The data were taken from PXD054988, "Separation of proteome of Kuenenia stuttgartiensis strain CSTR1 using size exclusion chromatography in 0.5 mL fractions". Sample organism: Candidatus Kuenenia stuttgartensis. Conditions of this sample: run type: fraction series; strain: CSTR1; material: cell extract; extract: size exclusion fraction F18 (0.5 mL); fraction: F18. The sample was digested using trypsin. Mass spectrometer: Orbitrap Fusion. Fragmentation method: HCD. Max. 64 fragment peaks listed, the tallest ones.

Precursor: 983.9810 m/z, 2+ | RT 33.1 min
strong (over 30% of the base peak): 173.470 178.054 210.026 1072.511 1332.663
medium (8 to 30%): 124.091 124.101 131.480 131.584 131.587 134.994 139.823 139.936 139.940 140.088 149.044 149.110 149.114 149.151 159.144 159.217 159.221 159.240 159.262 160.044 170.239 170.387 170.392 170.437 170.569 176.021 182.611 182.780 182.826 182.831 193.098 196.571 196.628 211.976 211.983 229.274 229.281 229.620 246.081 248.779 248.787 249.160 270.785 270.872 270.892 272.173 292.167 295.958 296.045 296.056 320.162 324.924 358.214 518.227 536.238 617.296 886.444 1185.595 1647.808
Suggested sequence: (cam)-YVDTVFIGEAEEVWPR
Probability: 35%
Measured neutral mass: 1965.947 Da
Annotated peaks: y11 1332.663; y9 1072.511; b4-H2O 518.227; a2 292.167; b5-H2O 617.296; a1 193.098; y10 1185.595; y14 1647.808; b2 320.162; b4 536.238; y2 272.173; y7 886.444